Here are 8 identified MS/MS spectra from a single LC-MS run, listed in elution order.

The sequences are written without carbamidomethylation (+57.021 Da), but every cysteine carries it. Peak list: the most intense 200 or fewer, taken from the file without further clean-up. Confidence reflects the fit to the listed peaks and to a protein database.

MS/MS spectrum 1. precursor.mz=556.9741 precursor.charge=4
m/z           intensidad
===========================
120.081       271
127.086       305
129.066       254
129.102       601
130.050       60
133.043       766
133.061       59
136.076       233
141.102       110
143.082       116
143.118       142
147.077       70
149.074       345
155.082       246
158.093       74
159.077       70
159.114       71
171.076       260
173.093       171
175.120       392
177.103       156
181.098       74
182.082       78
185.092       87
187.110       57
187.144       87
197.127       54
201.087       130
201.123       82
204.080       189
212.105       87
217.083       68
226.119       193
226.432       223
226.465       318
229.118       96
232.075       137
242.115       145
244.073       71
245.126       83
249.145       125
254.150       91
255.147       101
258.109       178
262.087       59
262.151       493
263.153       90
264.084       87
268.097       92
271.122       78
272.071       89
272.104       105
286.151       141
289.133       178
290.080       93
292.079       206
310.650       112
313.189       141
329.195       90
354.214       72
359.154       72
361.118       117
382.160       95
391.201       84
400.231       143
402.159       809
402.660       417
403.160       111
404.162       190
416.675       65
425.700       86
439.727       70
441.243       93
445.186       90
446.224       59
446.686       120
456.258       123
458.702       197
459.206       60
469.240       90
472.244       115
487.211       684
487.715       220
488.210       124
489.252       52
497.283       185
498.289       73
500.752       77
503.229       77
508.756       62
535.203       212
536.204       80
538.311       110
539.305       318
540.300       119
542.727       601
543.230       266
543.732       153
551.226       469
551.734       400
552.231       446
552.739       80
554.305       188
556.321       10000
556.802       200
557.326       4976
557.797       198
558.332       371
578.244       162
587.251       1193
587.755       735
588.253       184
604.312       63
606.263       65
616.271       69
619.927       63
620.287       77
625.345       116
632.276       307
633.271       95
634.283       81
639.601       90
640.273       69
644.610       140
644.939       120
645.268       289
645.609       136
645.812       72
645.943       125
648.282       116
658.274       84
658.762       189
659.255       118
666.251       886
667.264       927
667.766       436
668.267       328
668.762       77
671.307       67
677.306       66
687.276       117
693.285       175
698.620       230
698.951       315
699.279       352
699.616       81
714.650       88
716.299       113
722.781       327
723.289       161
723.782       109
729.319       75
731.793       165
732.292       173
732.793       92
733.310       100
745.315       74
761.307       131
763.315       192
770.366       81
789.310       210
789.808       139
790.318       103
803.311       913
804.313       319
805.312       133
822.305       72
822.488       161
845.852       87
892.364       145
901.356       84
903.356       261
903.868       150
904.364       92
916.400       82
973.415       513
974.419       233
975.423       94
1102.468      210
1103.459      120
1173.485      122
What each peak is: 175.120: y1, 262.151: y2, 391.201: y3, 551.226: y4, 666.251: y5, 803.311: y6, 402.159: y6++, 916.400: y7, 458.702: y7++, 973.415: y8, 487.211: y8++, 1102.468: y9, 1173.485: y10, 587.251: y10++, 667.264: y11++, 445.186: y11+++, 731.793: y12++, 789.310: y13++, 845.852: y14++, 903.356: y15++, 645.268: y16+++, 698.620: y17+++, 292.079: b2, 535.203: b4, 648.282: b5, 763.315: b6, 382.160: b6++, 892.364: b7, 446.686: b7++, 158.093: y1-NH3, 245.126: y2-NH3, 542.727: y9-H2O++, 578.244: y10-H2O++, 658.274: y11-H2O++, 658.762: y11-NH3++, 722.781: y12-H2O++, 745.315: b6-H2O, 264.084: a2, 620.287: a5, 173.093: internal AE-CO, 201.087: internal AE, 201.123: internal DL-CO, 204.080: internal CA-CO, 217.083: internal ES, 229.118: internal DL, 232.075: internal CA, 258.109: internal AEG, 262.087: internal EC-CO, 272.071: internal EC-H2O, 289.133: internal CK, 290.080: internal EC, 361.118: internal ECA, 404.162: internal CKD, 472.244: internal KDLD, 133.043: C(cam) immonium, 263.153: y2 M+1, 402.660: y6++ M+1, 403.160: y6++ M+2, 459.206: y7++ M+1, 487.715: y8++ M+1, 536.204: b4 M+1, 543.230: y9-H2O++ M+1, 543.732: y9-H2O++ M+2, 587.755: y10++ M+1, 588.253: y10++ M+2, 667.766: y11++ M+1, 668.267: y11++ M+2, 698.951: y17+++ M+1, 699.279: y17+++ M+2, 699.616: y17+++ M+3, 732.292: y12++ M+1, 732.793: y12++ M+2, 789.808: y13++ M+1, 804.313: y6 M+1, 805.312: y6 M+2, 974.419: y8 M+1, 975.423: y8 M+2
Suggested sequence: MCKDLDECAEGLHDCESR (0.99)
Elemental formula: C85H137N27O35S4; Precursor error: +0.9 ppm; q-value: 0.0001

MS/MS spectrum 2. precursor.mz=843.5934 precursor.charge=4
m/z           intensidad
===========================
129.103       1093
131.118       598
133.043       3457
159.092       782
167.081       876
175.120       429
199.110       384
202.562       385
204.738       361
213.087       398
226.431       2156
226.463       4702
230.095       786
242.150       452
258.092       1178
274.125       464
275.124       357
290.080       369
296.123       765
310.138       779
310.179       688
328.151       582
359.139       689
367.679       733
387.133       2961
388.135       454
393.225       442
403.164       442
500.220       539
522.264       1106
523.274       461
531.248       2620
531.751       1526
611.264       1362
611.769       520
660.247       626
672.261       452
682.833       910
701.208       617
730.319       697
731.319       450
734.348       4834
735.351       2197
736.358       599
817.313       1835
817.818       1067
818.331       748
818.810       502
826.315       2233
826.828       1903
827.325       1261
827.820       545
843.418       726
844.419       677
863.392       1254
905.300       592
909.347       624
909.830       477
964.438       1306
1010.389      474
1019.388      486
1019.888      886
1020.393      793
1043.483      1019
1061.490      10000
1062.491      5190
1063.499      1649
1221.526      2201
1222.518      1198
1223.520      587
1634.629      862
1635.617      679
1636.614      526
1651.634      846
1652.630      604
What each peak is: 175.120: y1, 393.225: y3, 522.264: y4, 734.348: y6, 367.679: y6++, 863.392: y7, 964.438: y8, 1061.490: y9, 531.248: y9++, 1221.526: y10, 611.264: y10++, 1651.634: b14, 826.315: b14++, 1019.388: b17++, 1043.483: y9-H2O, 905.300: b7-NH3, 817.313: b14-H2O++, 199.110: internal PT, 213.087: internal DP, 230.095: internal PC-CO, 258.092: internal PC, 274.125: internal LC, 290.080: internal EC, 310.138: internal PTE-H2O, 328.151: internal PTE, 359.139: internal CPT, 387.133: internal PCE, 403.164: internal CEL, 500.220: internal PCEL, 660.247: internal PCELC, 133.043: C(cam) immonium, 159.092: W immonium, 388.135: internal PCE M+1, 531.751: y9++ M+1, 611.769: y10++ M+1, 735.351: y6 M+1, 736.358: y6 M+2, 817.818: b14-H2O++ M+1, 1019.888: b17++ M+1, 1020.393: b17++ M+2, 1062.491: y9 M+1, 1063.499: y9 M+2, 1652.630: b14 M+1
Suggested sequence: QECCCALKGEGWGDPCELCPTEPDEAFR (0.90)
Elemental formula: C138H207N39O50S5; Precursor error: -0.4 ppm; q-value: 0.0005

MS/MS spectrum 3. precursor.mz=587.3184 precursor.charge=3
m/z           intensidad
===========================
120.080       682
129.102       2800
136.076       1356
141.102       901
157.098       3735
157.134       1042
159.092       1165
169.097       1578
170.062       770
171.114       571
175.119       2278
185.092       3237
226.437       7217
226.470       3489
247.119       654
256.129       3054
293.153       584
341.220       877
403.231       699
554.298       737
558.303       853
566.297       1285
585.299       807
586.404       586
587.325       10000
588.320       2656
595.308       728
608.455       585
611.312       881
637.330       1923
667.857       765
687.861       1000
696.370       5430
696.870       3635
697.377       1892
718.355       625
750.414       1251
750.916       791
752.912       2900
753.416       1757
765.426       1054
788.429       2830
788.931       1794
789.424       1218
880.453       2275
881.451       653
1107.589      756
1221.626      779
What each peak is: 175.119: y1, 403.231: y3, 566.297: y4, 637.330: y5, 765.426: y6, 880.453: y7, 1107.589: y9, 554.298: y9++, 1221.626: y10, 611.312: y10++, 667.857: y11++, 696.370: y12++, 752.912: y13++, 788.429: y14++, 558.303: y15+++, 185.092: b2, 256.129: b3, 687.861: y12-NH3++, 157.098: a2, 141.102: internal PA-CO, 169.097: internal PA, 171.114: internal IG, 136.076: Y immonium, 696.870: y12++ M+1, 697.377: y12++ M+2, 753.416: y13++ M+1, 788.931: y14++ M+1, 881.451: y7 M+1
Suggested sequence: SPAIGLNNLDKAYVER (0.99)
Elemental formula: C77H126N22O25; Precursor error: +3.9 ppm; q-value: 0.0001

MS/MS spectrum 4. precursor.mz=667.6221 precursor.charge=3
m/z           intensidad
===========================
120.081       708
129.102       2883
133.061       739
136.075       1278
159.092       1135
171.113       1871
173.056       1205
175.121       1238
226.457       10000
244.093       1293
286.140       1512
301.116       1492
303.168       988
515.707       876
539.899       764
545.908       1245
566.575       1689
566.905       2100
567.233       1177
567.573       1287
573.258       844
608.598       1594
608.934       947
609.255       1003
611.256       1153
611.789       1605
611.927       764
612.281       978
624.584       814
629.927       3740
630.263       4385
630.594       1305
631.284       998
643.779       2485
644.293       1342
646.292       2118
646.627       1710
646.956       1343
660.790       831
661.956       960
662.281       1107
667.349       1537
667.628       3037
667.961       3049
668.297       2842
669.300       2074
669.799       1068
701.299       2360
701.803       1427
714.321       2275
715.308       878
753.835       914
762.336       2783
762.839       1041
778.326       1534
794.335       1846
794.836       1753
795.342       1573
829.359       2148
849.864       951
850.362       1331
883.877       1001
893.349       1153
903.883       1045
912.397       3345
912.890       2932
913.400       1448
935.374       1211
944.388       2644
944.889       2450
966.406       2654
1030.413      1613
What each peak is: 175.121: y1, 631.284: y5, 778.326: y6, 893.349: y7, 1030.413: y8, 515.707: y8++, 643.779: y10++, 701.299: y11++, 794.335: y12++, 944.388: y15++, 629.927: y15+++, 171.113: b2, 286.140: b3, 715.308: b6, 612.281: b10++, 714.321: b12++, 966.406: y8-CH4SO, 611.789: y10-CH4SO++, 669.300: y11-CH4SO++, 762.336: y12-CH4SO++, 849.864: y13-NH3++, 912.397: y15-CH4SO++, 935.374: y15-H2O++, 646.292: parent-CH4SO+++, 661.956: parent-NH3+++, 667.628: parent+++, 301.116: internal GDQ, 159.092: W immonium, 630.263: y15+++ M+1, 630.594: y15+++ M+2, 646.627: parent-CH4SO+++ M+1, 646.956: parent-CH4SO+++ M+2, 667.961: parent+++ M+1, 668.297: parent+++ M+2, 669.799: y11-CH4SO++ M+1, 701.803: y11++ M+1, 762.839: y12-CH4SO++ M+1, 794.836: y12++ M+1, 795.342: y12++ M+2, 850.362: y13-NH3++ M+1, 912.890: y15-CH4SO++ M+1, 913.400: y15-CH4SO++ M+2, 944.889: y15++ M+1
Suggested sequence: IGDQWDKQHDM(+15.99)GHMMR (0.90)
Elemental formula: C82H125N27O26S3; Precursor error: -0.3 ppm; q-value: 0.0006

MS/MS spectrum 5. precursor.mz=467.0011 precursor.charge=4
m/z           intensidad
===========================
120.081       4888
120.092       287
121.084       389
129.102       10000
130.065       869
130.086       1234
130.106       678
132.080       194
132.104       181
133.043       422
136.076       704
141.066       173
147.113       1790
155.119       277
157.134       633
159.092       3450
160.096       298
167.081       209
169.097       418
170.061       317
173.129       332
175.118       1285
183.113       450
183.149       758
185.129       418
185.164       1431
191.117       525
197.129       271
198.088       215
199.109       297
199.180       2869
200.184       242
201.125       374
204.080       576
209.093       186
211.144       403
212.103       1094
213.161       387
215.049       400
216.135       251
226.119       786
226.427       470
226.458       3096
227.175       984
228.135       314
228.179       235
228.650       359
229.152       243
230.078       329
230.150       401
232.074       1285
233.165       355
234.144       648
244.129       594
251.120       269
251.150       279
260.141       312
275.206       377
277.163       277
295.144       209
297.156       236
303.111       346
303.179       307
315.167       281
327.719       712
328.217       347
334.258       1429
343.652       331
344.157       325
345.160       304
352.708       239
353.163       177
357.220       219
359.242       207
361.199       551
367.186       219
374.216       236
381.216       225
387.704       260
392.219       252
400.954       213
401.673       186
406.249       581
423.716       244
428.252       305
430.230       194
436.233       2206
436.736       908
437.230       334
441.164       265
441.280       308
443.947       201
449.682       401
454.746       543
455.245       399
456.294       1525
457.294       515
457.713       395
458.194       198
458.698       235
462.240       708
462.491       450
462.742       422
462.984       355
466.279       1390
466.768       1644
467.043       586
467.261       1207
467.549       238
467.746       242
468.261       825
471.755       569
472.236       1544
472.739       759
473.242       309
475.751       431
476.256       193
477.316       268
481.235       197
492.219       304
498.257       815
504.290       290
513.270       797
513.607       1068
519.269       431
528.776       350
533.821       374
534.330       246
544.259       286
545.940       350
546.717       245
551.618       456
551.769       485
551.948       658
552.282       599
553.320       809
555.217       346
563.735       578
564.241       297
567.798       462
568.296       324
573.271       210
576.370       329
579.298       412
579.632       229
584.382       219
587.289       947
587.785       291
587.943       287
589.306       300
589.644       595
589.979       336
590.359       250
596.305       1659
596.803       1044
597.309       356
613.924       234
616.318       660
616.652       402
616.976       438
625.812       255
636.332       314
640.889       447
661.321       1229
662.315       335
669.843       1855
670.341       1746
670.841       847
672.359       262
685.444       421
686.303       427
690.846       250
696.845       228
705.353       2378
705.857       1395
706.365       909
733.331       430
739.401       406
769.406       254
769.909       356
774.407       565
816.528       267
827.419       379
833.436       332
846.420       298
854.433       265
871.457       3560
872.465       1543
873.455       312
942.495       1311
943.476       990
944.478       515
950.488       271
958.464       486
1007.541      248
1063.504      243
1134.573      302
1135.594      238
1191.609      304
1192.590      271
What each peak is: 147.113: y1, 234.144: y2, 381.216: y3, 454.746: y7++, 519.269: y8++, 1134.573: y9, 567.798: y9++, 1191.609: y10, 596.305: y10++, 669.843: y11++, 705.353: y12++, 769.406: y13++, 513.270: y13+++, 551.618: y14+++, 589.306: y15+++, 213.161: b2, 129.102: y1-H2O, 130.086: y1-NH3, 216.135: y2-H2O, 587.289: y10-H2O++, 661.321: y11-NH3++, 696.845: y12-NH3++, 185.164: a2, 462.491: parent-H2O++++, 315.167: internal DKA, 428.252: internal LDKA, 120.081: F immonium, 121.084: F immonium M+1, 130.106: y1-H2O M+1, 455.245: y7++ M+1, 462.742: parent-H2O++++ M+1, 513.607: y13+++ M+1, 551.948: y14+++ M+1, 552.282: y14+++ M+2, 568.296: y9++ M+1, 587.785: y10-H2O++ M+1, 589.644: y15+++ M+1, 589.979: y15+++ M+2, 596.803: y10++ M+1, 597.309: y10++ M+2, 670.341: y11++ M+1, 670.841: y11++ M+2, 705.857: y12++ M+1, 706.365: y12++ M+2, 769.909: y13++ M+1
Suggested sequence: VLDKAFGPELREEFSK (0.99)
Elemental formula: C85H133N21O26; Precursor error: +1.2 ppm; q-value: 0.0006
Looks chimeric with: NDGHYRGDPNWFMKK, 4+, precursor 466.97. Ions: 230.078: b2, 275.206: y2, 406.249: y3, 553.320: y4, 739.401: y5, 950.488: y7

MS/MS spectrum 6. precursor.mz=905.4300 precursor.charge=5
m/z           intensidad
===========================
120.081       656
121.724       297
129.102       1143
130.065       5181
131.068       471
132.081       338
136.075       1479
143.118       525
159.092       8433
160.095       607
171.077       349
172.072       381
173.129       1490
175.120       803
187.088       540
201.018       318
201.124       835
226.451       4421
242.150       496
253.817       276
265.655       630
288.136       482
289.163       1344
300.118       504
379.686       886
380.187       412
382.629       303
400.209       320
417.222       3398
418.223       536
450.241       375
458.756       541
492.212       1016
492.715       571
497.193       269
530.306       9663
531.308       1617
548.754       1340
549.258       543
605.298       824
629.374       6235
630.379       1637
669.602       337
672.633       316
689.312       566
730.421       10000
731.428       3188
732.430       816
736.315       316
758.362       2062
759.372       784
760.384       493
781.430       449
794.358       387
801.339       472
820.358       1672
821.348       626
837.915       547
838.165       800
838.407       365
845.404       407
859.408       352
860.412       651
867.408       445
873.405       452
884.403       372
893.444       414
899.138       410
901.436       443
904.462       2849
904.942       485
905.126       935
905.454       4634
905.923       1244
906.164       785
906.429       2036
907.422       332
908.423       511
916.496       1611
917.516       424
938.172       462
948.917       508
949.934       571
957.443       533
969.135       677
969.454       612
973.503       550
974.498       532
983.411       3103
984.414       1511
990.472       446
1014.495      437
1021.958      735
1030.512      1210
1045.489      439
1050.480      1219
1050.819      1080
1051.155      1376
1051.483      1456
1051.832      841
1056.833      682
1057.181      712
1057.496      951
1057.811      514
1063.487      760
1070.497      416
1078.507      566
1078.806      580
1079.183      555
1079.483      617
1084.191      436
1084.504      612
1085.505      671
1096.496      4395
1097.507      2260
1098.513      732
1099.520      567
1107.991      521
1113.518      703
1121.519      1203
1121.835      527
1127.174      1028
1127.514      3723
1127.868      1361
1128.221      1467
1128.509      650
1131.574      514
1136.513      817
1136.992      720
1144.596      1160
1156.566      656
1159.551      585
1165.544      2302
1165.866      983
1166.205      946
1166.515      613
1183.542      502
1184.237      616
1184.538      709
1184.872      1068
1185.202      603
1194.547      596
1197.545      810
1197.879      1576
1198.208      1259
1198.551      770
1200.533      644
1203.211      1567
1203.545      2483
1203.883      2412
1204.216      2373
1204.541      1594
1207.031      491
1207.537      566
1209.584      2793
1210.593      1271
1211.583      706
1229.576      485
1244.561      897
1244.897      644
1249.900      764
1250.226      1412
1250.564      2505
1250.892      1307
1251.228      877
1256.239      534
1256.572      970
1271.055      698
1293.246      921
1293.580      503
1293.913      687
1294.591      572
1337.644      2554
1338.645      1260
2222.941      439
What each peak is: 175.120: y1, 289.163: y2, 417.222: y3, 530.306: y4, 265.655: y4++, 629.374: y5, 730.421: y6, 916.496: y7, 458.756: y7++, 1144.596: y10, 689.312: b7, 820.358: b8, 983.411: b9, 492.212: b9++, 1096.496: b10, 548.754: b10++, 1209.584: b11, 605.298: b11++, 1337.644: b12, 1050.480: b27+++, 1127.174: b29+++, 1203.211: b32+++, 450.241: y7-NH3++, 1229.576: y20-H2O++, 1078.507: b10-H2O, 1079.483: b10-NH3, 172.072: internal NG, 173.129: internal TV-CO, 201.124: internal TV, 242.150: internal IQ, 288.136: internal WT, 300.118: internal PDS, 136.075: Y immonium, 159.092: W immonium, 160.095: W immonium M+1, 418.223: y3 M+1, 492.715: b9++ M+1, 531.308: y4 M+1, 549.258: b10++ M+1, 630.379: y5 M+1, 731.428: y6 M+1, 732.430: y6 M+2, 984.414: b9 M+1, 1050.819: b27+++ M+1, 1051.155: b27+++ M+2, 1051.483: b27+++ M+3, 1097.507: b10 M+1, 1098.513: b10 M+2, 1099.520: b10 M+3, 1127.514: b29+++ M+1, 1203.545: b32+++ M+1, 1203.883: b32+++ M+2, 1204.216: b32+++ M+3, 1210.593: b11 M+1, 1338.645: b12 M+1
Suggested sequence: KGGETSEMYLIQPDSSVKPYRVYCDMNTENGGWTVIQNR (0.90)
Elemental formula: C194H300N54O65S3; Precursor error: +3.2 ppm; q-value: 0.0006

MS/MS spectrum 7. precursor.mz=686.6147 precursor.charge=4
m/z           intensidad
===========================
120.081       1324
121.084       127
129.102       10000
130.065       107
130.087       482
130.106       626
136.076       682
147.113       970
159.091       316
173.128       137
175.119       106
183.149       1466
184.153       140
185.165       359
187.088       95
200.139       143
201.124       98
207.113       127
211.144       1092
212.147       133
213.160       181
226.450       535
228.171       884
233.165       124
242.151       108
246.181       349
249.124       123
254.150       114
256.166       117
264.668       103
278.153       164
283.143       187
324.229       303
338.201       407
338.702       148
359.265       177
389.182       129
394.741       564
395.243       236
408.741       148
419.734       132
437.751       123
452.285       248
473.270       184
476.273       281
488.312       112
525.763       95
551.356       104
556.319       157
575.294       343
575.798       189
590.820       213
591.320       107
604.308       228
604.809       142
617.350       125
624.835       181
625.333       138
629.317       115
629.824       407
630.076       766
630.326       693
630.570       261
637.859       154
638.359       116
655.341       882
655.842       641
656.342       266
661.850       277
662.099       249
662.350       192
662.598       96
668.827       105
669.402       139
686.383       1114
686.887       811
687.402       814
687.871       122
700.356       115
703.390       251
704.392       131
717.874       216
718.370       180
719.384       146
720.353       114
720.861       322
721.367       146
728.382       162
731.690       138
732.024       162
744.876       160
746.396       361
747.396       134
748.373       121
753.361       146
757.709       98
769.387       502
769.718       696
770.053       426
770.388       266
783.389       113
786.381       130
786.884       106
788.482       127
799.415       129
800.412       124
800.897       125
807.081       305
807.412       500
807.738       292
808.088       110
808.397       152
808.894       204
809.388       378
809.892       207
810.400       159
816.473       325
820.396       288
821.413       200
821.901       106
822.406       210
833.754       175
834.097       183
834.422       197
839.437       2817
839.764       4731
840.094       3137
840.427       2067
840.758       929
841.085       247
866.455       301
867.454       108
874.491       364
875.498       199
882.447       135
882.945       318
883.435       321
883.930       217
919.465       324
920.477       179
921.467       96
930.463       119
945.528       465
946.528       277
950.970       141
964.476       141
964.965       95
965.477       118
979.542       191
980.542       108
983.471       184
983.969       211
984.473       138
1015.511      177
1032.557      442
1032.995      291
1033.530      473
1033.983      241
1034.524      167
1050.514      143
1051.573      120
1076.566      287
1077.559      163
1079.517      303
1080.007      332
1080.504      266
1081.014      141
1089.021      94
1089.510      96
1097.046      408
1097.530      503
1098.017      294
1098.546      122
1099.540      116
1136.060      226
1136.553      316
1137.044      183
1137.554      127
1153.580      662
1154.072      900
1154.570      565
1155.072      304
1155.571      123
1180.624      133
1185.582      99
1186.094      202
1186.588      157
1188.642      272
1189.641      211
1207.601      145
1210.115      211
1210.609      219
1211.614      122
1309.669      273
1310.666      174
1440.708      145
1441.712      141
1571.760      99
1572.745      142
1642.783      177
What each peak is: 147.113: y1, 246.181: y2, 359.265: y3, 488.312: y4, 617.350: y5, 746.396: y6, 874.491: y7, 437.751: y7++, 945.528: y8, 473.270: y8++, 1076.566: y9, 1207.601: y10, 604.308: y10++, 668.827: y11++, 983.471: y16++, 1032.995: y17++, 1097.046: y18++, 731.690: y18+++, 1153.580: y19++, 769.387: y19+++, 1210.115: y20++, 807.081: y20+++, 839.437: y21+++, 629.824: y21++++, 661.850: y22++++, 228.171: b2, 866.455: b22+++, 129.102: y1-H2O, 130.087: y1-NH3, 728.382: y6-H2O, 211.144: b2-NH3, 324.229: internal PLL, 452.285: internal PLLQ, 551.356: internal PLLQV, 130.106: y1-H2O M+1, 212.147: b2-NH3 M+1, 604.809: y10++ M+1, 630.076: y21++++ M+1, 630.326: y21++++ M+2, 662.099: y22++++ M+1, 662.350: y22++++ M+2, 662.598: y22++++ M+3, 732.024: y18+++ M+1, 747.396: y6 M+1, 769.718: y19+++ M+1, 770.053: y19+++ M+2, 770.388: y19+++ M+3, 807.412: y20+++ M+1, 839.764: y21+++ M+1, 840.094: y21+++ M+2, 840.427: y21+++ M+3, 875.498: y7 M+1, 946.528: y8 M+1, 983.969: y16++ M+1, 984.473: y16++ M+2, 1154.072: y19++ M+1, 1154.570: y19++ M+2, 1155.072: y19++ M+3, 1210.609: y20++ M+1
Suggested sequence: VKPLLQVSRQEEEMMAKEEELVK (0.99)
Elemental formula: C118H203N31O39S2; Precursor error: +0.0 ppm; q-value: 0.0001

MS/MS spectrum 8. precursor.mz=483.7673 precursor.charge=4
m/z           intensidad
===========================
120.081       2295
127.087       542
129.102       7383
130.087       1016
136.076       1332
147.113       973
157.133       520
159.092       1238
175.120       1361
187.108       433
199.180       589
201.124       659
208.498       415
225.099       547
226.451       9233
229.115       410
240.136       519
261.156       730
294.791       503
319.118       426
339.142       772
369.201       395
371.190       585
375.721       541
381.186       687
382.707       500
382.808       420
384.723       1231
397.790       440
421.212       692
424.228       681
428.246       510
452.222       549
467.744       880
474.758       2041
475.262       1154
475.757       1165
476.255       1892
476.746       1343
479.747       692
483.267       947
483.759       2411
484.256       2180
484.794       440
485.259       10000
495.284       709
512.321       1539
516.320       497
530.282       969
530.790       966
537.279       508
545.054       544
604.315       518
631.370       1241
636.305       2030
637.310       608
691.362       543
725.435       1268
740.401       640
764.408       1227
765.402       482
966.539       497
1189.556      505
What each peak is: 175.120: y1, 636.305: y5, 764.408: y6, 382.707: y6++, 604.315: y10++, 512.321: b4, 725.435: b6, 530.282: y9-NH3++, 127.087: b2-NH3++, 120.081: F immonium, 637.310: y5 M+1
Suggested sequence: LRLEVNMQALKGQFER (0.90)
Elemental formula: C84H142N26O24S; Precursor error: -0.5 ppm; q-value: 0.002

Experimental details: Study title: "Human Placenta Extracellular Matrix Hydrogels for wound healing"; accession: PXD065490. Source species: Homo sapiens. Recorded for this sample: material: decellularized placental extracellular matrix. The protease used was trypsin. For these measurements the instrument was Orbitrap Exploris 480.